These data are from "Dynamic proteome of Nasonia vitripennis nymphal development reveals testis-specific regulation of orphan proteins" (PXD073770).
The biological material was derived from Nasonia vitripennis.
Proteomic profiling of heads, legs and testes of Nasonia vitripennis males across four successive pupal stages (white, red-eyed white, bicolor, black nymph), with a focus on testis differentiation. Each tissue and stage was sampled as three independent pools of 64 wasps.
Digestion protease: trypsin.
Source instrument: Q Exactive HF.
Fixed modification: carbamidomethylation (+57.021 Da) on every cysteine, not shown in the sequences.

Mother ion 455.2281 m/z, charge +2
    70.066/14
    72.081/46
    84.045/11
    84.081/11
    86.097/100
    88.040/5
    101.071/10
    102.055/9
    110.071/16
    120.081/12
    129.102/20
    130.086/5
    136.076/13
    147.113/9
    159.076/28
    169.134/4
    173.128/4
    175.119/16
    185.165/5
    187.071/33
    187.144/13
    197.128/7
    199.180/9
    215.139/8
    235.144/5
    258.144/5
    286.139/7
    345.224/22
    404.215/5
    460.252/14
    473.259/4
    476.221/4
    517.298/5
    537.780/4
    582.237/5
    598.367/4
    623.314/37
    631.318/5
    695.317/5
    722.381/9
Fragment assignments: y1 at 175.12; y3 at 345.22; y4 at 460.25; y5 at 623.31; y6 at 722.38; b2 at 187.07; b3 at 286.14; a1 at 88.04; a2 at 159.08; a3 at 258.14; V immonium at 72.08; L/I immonium at 86.10; Y immonium at 136.08
Best candidate: DAVYDGLR isolated at M+1
How sure: highly likely
Could also be: LTLEM(+15.99)MR, less likely
Chemical formula: C39H61N11O14
Calculated mass: 907.4399 Da
Explained intensity: 61%
Bond coverage: 5 of 7
Neutral mass: 908.442 Da (M+1 peak)
Order taken from the database: D1-A2, G6-L7